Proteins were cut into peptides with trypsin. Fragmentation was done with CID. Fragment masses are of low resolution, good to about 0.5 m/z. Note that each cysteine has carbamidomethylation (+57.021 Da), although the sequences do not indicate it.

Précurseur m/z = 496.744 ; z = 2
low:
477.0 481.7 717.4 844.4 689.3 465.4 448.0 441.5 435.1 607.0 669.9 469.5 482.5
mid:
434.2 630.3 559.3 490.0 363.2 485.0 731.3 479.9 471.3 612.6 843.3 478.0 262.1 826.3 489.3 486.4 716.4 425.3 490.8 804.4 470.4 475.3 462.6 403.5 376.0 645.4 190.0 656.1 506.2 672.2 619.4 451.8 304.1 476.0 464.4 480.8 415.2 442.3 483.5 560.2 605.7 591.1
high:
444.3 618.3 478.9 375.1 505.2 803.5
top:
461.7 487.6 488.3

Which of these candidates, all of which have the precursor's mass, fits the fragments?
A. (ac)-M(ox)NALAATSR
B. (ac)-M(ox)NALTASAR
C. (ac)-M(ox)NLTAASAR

A, (ac)-M(ox)NALAATSR. Compare the matched b and y ions: 14 for A, 8 for B and 5 for C.

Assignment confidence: 0.99
Assignments: 262.1 -> y2, 363.2 -> y3, 434.2 -> y4, 505.2 -> y5, 618.3 -> y6, 689.3 -> y7, 803.5 -> y8, 190.0 -> b1, 304.1 -> b2, 375.1 -> b3, 559.3 -> b5, 630.3 -> b6, 731.3 -> b7, 487.6 -> precursor-H2O++, 376.0 -> b3 isotope, 435.1 -> y4 isotope, 506.2 -> y5 isotope, 560.2 -> b5 isotope, 619.4 -> y6 isotope, 804.4 -> y8 isotope